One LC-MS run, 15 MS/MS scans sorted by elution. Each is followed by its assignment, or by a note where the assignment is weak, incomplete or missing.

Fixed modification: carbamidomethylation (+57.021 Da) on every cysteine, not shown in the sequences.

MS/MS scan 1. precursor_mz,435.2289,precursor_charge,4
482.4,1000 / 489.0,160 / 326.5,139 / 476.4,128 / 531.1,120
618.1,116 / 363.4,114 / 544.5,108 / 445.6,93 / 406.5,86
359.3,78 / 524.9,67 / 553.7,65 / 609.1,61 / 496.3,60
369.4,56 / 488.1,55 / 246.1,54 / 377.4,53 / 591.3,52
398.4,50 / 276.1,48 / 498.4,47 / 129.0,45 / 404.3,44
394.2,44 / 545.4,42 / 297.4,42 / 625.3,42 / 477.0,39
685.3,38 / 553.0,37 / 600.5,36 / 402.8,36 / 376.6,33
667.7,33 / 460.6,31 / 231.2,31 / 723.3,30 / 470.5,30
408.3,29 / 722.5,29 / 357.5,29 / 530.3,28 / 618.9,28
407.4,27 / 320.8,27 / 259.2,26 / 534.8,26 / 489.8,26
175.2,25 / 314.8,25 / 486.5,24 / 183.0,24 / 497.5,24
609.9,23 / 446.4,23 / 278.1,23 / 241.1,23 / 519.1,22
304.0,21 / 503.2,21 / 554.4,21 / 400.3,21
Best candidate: FKQVEESHKQ(deam)HLAR, 0.95
Monoisotopic mass: 1736.8958 Da
Neutral mass: 1736.886 Da
Marked peaks: y1 175.2 | y2 246.1 | b2 276.1 | y3 359.3 | b3 404.3 | y7²⁺ or y11³⁺ 445.6 | y12-H2O³⁺ 482.4 | y4 496.3 | y4+i 497.5 | y13³⁺ 531.1 | y10²⁺ 618.1 | y5 625.3

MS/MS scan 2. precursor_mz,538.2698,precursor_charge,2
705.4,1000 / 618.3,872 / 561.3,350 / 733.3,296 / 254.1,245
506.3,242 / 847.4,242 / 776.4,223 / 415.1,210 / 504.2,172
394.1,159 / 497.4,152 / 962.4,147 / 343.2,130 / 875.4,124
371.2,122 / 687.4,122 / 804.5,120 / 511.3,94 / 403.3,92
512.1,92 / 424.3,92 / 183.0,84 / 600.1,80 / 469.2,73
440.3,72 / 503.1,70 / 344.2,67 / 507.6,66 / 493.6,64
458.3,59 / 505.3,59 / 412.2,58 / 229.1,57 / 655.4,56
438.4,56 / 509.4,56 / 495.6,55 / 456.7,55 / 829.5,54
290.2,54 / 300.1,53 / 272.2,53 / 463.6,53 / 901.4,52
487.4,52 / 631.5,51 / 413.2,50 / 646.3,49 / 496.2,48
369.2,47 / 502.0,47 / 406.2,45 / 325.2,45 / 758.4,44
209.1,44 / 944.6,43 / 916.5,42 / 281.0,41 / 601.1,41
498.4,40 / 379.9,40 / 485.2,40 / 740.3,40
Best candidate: LS(fo)AASGGTLDR, 0.55; alternatively (fo)-LSAASGGTLDR, 0.25; alternatively LSAAS(fo)GGTLDR, 0.05
Neutral mass: 1074.525 Da
Marked peaks (top candidate): b2 229.1 | y2 290.2 | b3 300.1 | a4 343.2 | b4 371.2 | y3 403.3 | y9²⁺ 424.3 | b5-H2O 440.3 | b5 458.3 | y4 504.2 | y4+i 505.3 | y5 561.3 | y6 618.3 | b8-H2O 655.4 | y7-H2O 687.4 | y7 705.4 | y8 776.4 | y9-H2O 829.5 | y9 847.4 | b10 901.4 | y10 962.4

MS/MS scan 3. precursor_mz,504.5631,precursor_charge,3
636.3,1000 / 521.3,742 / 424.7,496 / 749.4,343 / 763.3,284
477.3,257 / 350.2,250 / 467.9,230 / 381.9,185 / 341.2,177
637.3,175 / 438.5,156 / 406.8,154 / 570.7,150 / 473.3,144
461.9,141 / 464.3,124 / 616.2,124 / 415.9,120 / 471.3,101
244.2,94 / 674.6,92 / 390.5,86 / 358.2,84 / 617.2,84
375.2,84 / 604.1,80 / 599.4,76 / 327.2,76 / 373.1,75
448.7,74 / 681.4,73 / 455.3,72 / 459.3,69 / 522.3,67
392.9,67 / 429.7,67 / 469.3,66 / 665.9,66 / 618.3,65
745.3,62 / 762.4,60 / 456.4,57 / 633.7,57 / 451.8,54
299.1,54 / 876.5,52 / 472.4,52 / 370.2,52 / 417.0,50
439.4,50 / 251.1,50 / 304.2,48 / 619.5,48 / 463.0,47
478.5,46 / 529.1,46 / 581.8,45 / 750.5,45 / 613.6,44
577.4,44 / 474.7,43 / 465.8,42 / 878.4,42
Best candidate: YS(fo)HISM(ox)LDYNPK, 0.55; alternatively YSHIS(fo)M(ox)LDYNPK, 0.20; alternatively (fo)-YSHISM(ox)LDYNPK, 0.10
Neutral mass: 1510.667 Da
Marked peaks (top candidate): y2 244.2 | a2 251.1 | y3-NH3 341.2 | y3 358.2 | y6²⁺ 375.2 | y7²⁺ 448.7 | y4 521.3 | y4+i 522.3 | b5 616.2 | y5 636.3 | y5+i 637.3 | b6-H2O 745.3 | y6 749.4 | y6+i 750.5 | b6 763.3 | b7 876.5 | y7-H2O 878.4

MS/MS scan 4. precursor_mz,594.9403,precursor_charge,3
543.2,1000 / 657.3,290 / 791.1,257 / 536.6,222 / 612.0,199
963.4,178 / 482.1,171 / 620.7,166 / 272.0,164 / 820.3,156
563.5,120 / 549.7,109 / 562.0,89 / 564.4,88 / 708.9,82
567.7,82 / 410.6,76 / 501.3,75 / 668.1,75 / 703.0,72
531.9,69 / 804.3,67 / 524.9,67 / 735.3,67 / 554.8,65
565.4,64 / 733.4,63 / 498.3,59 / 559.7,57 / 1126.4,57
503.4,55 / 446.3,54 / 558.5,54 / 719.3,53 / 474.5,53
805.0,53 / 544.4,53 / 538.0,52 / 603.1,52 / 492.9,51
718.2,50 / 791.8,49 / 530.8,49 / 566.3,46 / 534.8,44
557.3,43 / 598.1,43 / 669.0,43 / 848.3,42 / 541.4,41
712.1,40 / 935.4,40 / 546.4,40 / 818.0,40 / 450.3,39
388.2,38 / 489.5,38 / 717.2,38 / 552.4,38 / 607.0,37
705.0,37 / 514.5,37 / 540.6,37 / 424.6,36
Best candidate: YSHISM(ox)LDYNPK(fo)DR, 0.90
Monoisotopic mass: 1781.8043 Da
Neutral mass: 1781.799 Da
Marked peaks: y2-H2O or y4²⁺ 272.0 | b3 388.2 | y3 446.3 | b8²⁺ 482.1 | b4 501.3 | y4 543.2 | y4+i 544.4 | b9²⁺ 563.5 | b10-H2O²⁺ 612.0 | b10²⁺ 620.7 | y5 657.3 | b6 735.3 | b13²⁺ 805.0 | y6 820.3 | b7 848.3 | y7 935.4 | b8 963.4 | b9 1126.4

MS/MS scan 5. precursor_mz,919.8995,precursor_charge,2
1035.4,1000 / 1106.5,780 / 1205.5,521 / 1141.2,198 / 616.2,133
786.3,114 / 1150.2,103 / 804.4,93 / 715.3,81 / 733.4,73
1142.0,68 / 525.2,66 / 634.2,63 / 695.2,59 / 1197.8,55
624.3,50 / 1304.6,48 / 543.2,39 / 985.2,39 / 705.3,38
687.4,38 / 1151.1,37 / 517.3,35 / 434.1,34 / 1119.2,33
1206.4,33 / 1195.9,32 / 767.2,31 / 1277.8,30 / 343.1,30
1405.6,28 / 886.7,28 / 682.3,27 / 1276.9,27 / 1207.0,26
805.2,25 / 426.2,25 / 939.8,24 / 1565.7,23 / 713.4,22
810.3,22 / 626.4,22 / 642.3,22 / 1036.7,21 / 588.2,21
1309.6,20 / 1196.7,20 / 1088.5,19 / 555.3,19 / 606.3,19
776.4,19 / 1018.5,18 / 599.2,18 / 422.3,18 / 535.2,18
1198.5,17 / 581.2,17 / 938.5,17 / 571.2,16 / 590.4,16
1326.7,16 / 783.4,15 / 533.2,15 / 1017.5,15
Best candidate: CICTVVAPQQTMCS(fo)R, 0.75; alternatively CICTVVAPQQT(fo)MCSR, 0.10
Neutral mass: 1837.784 Da
Marked peaks (top candidate): b3 434.1 | b4-H2O 517.3 | y4 581.2 | b5-H2O 616.2 | b5 634.2 | y5 682.3 | a6 705.3 | b6-H2O 715.3 | b6 733.4 | b7-H2O 786.3 | b7 804.4 | y6 810.3 | y8 1035.4 | y9-H2O 1088.5 | y9 1106.5 | y10 1205.5 | y10+i 1206.4 | y11 1304.6 | y12 1405.6 | y13 1565.7

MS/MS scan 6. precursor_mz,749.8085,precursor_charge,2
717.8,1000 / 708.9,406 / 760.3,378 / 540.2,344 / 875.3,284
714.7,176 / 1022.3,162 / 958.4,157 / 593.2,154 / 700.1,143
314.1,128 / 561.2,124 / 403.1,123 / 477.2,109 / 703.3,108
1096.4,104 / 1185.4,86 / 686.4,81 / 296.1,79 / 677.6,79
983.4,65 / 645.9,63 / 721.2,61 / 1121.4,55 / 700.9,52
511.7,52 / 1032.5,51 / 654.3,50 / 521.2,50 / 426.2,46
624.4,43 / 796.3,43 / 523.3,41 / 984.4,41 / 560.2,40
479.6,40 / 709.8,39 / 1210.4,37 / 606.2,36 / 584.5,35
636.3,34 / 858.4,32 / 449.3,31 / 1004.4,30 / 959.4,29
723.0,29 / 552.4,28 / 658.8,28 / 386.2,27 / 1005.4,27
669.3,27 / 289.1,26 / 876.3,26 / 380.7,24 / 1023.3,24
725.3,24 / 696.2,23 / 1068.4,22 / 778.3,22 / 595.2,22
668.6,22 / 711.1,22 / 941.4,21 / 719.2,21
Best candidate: (fo)-VWYM(ox)DGYHNNR, 0.85
Monoisotopic mass: 1497.6095 Da
Neutral mass: 1497.602 Da
Marked peaks: y2 289.1 | b2-H2O 296.1 | b2 314.1 | y6²⁺ 380.7 | y3-NH3 386.2 | y3 403.1 | a3 449.3 | b3 477.2 | y8²⁺ 511.7 | y4-NH3 523.3 | y4 540.2 | y9²⁺ 593.2 | b4-H2O 606.2 | y10²⁺ 686.4 | y5 703.3 | b5-H2O 721.2 | y6 760.3 | b6-H2O 778.3 | b6 796.3 | y7 875.3 | y7+i 876.3 | b7-H2O 941.4 | y8-H2O 1004.4 | y8 1022.3 | y8+i 1023.3 | b8 1096.4 | y9 1185.4 | b9 1210.4

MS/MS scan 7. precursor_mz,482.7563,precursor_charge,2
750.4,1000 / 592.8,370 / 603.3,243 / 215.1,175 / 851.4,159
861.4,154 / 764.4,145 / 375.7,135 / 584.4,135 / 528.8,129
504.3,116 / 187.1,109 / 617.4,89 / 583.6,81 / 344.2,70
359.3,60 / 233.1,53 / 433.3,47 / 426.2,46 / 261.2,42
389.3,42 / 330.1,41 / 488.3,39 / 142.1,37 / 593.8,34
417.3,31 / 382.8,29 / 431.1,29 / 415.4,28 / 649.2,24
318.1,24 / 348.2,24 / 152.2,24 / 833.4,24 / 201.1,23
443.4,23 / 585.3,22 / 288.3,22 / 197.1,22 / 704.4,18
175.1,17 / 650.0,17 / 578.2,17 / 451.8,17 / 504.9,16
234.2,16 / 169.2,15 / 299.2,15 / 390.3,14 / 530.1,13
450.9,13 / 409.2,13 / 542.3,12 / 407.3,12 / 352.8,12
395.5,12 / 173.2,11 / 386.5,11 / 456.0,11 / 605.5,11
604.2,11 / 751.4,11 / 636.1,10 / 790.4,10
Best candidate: LTFS(fo)EAIR, 0.90
Monoisotopic mass: 963.5025 Da
Neutral mass: 963.498 Da
Marked peaks: a2 187.1 | b2-H2O 197.1 | b2 215.1 | y2 288.3 | b3-H2O 344.2 | y3 359.3 | y6²⁺ 375.7 | y7²⁺ 426.2 | y4 488.3 | y5 603.3 | y5+i 604.2 | y6 750.4 | y6+i 751.4 | y7-H2O 833.4 | y7 851.4

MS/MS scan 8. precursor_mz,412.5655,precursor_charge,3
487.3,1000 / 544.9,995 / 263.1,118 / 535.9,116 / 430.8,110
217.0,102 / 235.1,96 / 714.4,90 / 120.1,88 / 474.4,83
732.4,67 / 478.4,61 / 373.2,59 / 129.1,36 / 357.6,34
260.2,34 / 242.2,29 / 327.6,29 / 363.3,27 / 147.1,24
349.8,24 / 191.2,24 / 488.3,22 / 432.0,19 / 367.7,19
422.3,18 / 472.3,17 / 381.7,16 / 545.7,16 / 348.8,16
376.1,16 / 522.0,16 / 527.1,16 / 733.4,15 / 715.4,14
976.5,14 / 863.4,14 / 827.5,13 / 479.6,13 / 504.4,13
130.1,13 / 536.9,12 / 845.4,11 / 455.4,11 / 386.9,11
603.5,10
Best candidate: FDLKT(fo)ETILK, 0.90
Monoisotopic mass: 1234.6809 Da
Neutral mass: 1234.675 Da
Marked peaks: F immonium 120.1 | y1-H2O 129.1 | y1 147.1 | a2 235.1 | y2-H2O 242.2 | y2 260.2 | b2 263.1 | y3 373.2 | y7²⁺ 430.8 | y4 474.4 | y8-H2O²⁺ 478.4 | y8²⁺ 487.3 | y9-H2O²⁺ 535.9 | y9²⁺ 544.9 | y6-H2O 714.4 | y6-H2O+i 715.4 | y6 732.4 | y6+i 733.4 | b7 863.4 | b8 976.5

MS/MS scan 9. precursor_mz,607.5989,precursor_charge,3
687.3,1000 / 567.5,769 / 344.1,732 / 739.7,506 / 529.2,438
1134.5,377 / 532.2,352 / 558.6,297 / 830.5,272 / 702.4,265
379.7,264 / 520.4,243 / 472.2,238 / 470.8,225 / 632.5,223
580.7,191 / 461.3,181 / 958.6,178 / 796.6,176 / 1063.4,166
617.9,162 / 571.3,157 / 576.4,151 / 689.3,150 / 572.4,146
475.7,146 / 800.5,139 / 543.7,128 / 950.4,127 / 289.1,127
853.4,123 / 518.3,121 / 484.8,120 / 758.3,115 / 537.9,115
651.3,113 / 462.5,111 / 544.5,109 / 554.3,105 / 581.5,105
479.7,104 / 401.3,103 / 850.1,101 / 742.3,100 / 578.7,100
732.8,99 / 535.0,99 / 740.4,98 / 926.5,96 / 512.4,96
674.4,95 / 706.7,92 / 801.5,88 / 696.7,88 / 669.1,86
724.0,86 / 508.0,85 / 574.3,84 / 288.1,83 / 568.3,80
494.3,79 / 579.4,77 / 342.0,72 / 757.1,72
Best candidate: (fo)-FGSWMTDPLAPEGDNR, 0.20; alternatively FGS(fo)WMTDPLAPEGDNR, 0.10; alternatively FGSWMT(fo)DPLAPEGDNR, 0.05
Neutral mass: 1819.775 Da
Marked peaks (top candidate): y2 289.1 | y6²⁺ 344.1 | y7²⁺ 379.7 | y4 461.3 | b8²⁺ or y9-H2O²⁺ 475.7 | y9²⁺ 484.8 | b9²⁺ 532.2 | b10²⁺ 567.5 | y6 687.3 | y7 758.3 | b7 853.4 | b8 950.4 | b9 1063.4 | b10 1134.5

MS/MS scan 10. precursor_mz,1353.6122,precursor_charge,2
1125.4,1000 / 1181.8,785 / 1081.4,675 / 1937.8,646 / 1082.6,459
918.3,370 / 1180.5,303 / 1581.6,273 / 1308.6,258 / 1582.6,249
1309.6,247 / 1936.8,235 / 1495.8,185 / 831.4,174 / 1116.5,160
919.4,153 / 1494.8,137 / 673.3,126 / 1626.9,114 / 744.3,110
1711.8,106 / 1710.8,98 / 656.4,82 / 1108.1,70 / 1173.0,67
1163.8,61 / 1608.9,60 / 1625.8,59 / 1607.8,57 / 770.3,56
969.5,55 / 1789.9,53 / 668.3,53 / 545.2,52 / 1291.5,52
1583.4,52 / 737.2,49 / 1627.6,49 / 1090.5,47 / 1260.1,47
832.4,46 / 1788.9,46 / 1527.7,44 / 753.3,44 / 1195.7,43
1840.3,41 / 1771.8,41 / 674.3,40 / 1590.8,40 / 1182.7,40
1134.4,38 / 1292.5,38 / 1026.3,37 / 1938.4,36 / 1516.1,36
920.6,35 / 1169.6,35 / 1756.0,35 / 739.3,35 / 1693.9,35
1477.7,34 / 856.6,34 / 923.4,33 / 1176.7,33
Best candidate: STGVLPTNPEESWQVYSSAQD(-h2o)SEGR, 0.40; alternatively STGVLPTNPEESWQVYSSAQDS(-h2o)EGR, 0.25; alternatively STGVLPTNPEESWQVYSSAQDSE(-h2o)GR, 0.20
Neutral mass: 2705.210 Da
Marked peaks (top candidate): y5 545.2 | b7 656.4 | y6 673.3 | y6+i 674.3 | y7 744.3 | b8-NH3 753.3 | b8 770.3 | y8 831.4 | y8+i 832.4 | y9 918.3 | y9+i 919.4 | y10 1081.4 | y10+i 1082.6 | b11 or y20²⁺ 1125.4 | y11 1180.5 | y21²⁺ 1181.8 | b12-NH3 1195.7 | y12-NH3 1291.5 | y12-NH3+i 1292.5 | y12 1308.6 | y12+i 1309.6 | y13-NH3 1477.7 | y13 1494.8 | y14 1581.6 | y14+i 1582.6 | b15-H2O 1607.8 | b15-H2O+i 1608.9 | b15 1625.8 | y15 1710.8 | y15+i 1711.8 | b16-NH3 1771.8 | b16 1788.9 | b16+i 1789.9 | y17 1936.8

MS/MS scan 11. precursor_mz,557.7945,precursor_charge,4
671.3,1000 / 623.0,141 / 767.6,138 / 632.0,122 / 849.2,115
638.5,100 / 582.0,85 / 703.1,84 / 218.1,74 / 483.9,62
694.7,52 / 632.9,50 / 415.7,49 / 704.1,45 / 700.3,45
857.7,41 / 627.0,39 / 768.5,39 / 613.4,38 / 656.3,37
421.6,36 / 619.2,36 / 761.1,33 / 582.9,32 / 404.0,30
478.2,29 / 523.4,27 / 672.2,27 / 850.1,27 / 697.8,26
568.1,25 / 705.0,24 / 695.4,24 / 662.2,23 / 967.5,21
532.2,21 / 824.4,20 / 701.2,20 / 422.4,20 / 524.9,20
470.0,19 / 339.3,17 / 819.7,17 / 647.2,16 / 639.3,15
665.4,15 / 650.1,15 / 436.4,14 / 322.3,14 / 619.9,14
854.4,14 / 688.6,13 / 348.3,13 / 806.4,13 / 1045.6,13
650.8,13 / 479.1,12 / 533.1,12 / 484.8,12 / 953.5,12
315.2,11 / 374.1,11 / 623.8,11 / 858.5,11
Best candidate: M(ox)D(-h2o)ELRPLIPVLEEYKADAK, 0.65; alternatively M(ox)DE(-h2o)LRPLIPVLEEYKADAK, 0.20
Neutral mass: 2227.149 Da
Marked peaks (top candidate): y2 218.1 | b8²⁺ 483.9 | b10²⁺ 582.0 | y11-H2O²⁺ 623.0 | y11²⁺ 632.0 | b11²⁺ 638.5 | b17³⁺ 671.3 | y6 695.4 | b12²⁺ 703.1 | b13²⁺ 767.6 | y7 824.4 | b14²⁺ 849.2

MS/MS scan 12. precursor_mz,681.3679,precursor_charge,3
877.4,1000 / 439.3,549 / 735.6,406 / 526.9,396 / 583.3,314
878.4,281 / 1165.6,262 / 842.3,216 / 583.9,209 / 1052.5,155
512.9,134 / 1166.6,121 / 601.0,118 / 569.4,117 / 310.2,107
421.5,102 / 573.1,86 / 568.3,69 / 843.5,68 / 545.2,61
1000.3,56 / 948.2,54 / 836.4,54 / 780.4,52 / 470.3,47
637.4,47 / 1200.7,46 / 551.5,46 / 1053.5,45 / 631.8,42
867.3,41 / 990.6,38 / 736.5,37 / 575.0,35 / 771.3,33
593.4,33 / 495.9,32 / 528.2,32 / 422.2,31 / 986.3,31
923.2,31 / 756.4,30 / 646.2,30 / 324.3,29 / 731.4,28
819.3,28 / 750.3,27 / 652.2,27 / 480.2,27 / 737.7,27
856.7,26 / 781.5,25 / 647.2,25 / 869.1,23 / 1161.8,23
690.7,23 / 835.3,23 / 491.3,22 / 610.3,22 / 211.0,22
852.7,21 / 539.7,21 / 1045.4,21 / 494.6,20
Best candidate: AKM(ox)D(-h2o)ELRPLIPVLEEYK, 0.65; alternatively AKM(ox)DE(-h2o)LRPLIPVLEEYK, 0.25
Neutral mass: 2041.082 Da
Marked peaks (top candidate): y2 310.2 | b11³⁺ or b7²⁺ 421.5 | y7²⁺ or y3 439.3 | b8²⁺ 470.3 | y8²⁺ 495.9 | b9²⁺ 526.9 | a5 545.2 | y4 568.3 | b5 573.1 | b10²⁺ 583.3 | y10²⁺ 601.0 | b11²⁺ 631.8 | y12²⁺ 735.6 | y6 780.4 | y6+i 781.5 | b7 842.3 | b7+i 843.5 | y7 877.4 | y7+i 878.4 | y8 990.6 | b9 1052.5 | b9+i 1053.5 | b10 1165.6 | b10+i 1166.6 | y10 1200.7

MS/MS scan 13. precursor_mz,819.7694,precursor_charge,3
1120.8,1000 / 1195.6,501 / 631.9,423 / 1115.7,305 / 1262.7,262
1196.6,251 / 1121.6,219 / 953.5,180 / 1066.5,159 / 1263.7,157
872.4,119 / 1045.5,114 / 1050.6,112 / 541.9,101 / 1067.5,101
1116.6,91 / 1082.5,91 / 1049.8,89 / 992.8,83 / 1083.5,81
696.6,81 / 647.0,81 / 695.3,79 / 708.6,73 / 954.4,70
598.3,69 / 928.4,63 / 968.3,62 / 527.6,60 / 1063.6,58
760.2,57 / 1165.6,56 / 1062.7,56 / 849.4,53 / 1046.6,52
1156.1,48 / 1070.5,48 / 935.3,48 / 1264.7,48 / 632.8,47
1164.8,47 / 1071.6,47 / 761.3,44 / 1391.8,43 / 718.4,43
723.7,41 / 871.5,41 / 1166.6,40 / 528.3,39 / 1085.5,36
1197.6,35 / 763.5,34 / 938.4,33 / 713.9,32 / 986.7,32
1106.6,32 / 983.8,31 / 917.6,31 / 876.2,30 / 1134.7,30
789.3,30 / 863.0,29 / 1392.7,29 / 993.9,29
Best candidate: (fo)-AKMDELRPLIPVLEEYKADAK, 0.60; alternatively AK(fo)MDELRPLIPVLEEYKADAK, 0.30
Neutral mass: 2456.286 Da
Marked peaks (top candidate): b9²⁺ 541.9 | b10²⁺ 598.3 | y11²⁺ 631.9 | b11²⁺ 647.0 | y6 695.3 | b12²⁺ 696.6 | y15²⁺ 871.5 | b7 872.4 | y8 953.5 | y8+i 954.4 | y17²⁺ 992.8 | y18²⁺ 1049.8 | y9 1066.5 | y9+i 1067.5 | b9 1082.5 | y19²⁺ 1115.7 | b19²⁺ 1120.8 | b20²⁺ 1156.1 | y10 1165.6 | y10+i 1166.6 | b10 1195.6 | b10+i 1196.6 | y11 1262.7 | y11+i 1263.7 | b12 1391.8 | b12+i 1392.7

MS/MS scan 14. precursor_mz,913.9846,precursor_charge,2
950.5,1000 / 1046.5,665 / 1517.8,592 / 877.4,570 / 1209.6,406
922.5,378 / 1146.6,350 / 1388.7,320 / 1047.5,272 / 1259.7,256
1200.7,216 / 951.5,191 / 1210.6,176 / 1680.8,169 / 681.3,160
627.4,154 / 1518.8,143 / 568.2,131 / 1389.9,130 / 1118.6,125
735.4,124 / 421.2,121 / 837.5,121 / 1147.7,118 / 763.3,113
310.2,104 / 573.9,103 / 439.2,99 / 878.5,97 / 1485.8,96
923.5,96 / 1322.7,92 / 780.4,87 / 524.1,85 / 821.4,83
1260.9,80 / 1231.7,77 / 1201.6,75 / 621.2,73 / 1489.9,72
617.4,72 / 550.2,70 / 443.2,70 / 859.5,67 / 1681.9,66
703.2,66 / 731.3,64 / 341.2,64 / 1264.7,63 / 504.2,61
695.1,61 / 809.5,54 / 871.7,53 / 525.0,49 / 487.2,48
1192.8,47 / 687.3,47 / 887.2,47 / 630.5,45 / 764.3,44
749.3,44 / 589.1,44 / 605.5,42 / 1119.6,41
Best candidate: MD(-h2o)ELRPLIPVLEEYK, 0.65; alternatively MDE(-h2o)LRPLIPVLEEYK, 0.25
Neutral mass: 1825.955 Da
Marked peaks (top candidate): y2 310.2 | y3-H2O 421.2 | y3 439.2 | a4 443.2 | y4-H2O 550.2 | y4 568.2 | b10²⁺ 573.9 | b5 627.4 | b11²⁺ 630.5 | y5 681.3 | y12²⁺ 735.4 | y6-NH3 763.3 | y6-NH3+i 764.3 | y6 780.4 | a7 809.5 | b7 837.5 | y7-H2O 859.5 | y7 877.4 | y7+i 878.5 | a8 922.5 | b8 950.5 | b8+i 951.5 | a10 1118.6 | b10 1146.6 | b10+i 1147.7 | y10 1200.7 | y10+i 1201.6 | a11 1231.7 | b11 1259.7 | b11+i 1260.9 | b12 1388.7 | b12+i 1389.9 | b13 1517.8 | b13+i 1518.8 | b14 1680.8 | b14+i 1681.9

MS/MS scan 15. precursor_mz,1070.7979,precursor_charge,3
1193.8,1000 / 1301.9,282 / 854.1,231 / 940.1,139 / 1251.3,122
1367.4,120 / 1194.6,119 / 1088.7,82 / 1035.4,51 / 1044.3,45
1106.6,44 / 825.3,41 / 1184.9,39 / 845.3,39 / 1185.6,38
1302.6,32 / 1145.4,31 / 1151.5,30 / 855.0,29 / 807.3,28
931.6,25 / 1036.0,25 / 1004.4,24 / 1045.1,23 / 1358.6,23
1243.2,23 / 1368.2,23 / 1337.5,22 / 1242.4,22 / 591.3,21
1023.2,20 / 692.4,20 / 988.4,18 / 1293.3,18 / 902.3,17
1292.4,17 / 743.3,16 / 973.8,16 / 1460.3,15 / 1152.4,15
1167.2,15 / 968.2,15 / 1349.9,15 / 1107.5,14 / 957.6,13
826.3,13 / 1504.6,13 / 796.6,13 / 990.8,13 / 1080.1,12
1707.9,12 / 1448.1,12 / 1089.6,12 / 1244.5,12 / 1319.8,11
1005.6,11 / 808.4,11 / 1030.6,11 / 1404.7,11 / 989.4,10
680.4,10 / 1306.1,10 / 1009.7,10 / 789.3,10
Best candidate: FGSWMTDPLAPEGDNRVWYMD(-h2o)GYHNNR, 0.85
Monoisotopic mass: 3209.3872 Da
Neutral mass: 3209.372 Da
Marked peaks: b5-H2O 591.3 | b7-H2O 807.3 | b7-H2O+i 808.4 | b7 825.3 | b7+i 826.3 | y13²⁺ 854.1 | y15²⁺ 940.1 | y16²⁺ 1004.4 | b9 1035.4 | y18²⁺ 1088.7 | b10 1106.6 | b10+i 1107.5 | y19²⁺ 1145.4 | y9 1151.5 | y9+i 1152.4 | b11-H2O 1185.6 | y20²⁺ 1193.8 | y21²⁺ 1251.3 | y22²⁺ 1301.9 | y10 1337.5 | y23²⁺ 1367.4

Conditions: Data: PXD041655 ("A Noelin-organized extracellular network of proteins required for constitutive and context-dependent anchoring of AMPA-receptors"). The study covers Mus musculus and Rattus norvegicus. The study asks how secreted Noelin (olfactomedin) proteins organize an extracellular network that anchors AMPA-type glutamate receptors. Solubilized brain membrane fractions from wild-type and Noelin knockout mice were affinity-purified with antibodies against Noelin-1, a His tag or the AMPA receptor subunits GluA1-4, and the co-purified proteins were identified by mass spectrometry. The sample: method: Orbitrap Elite, nanoLC-MS/MS, CID top-10, positive; genotype: wild type; treatment: affinity purification with anti-His-tag antibody. Digestion enzyme: trypsin. Fragmentation by CID. Fragments were measured at unit resolution, so match them within 0.5 m/z.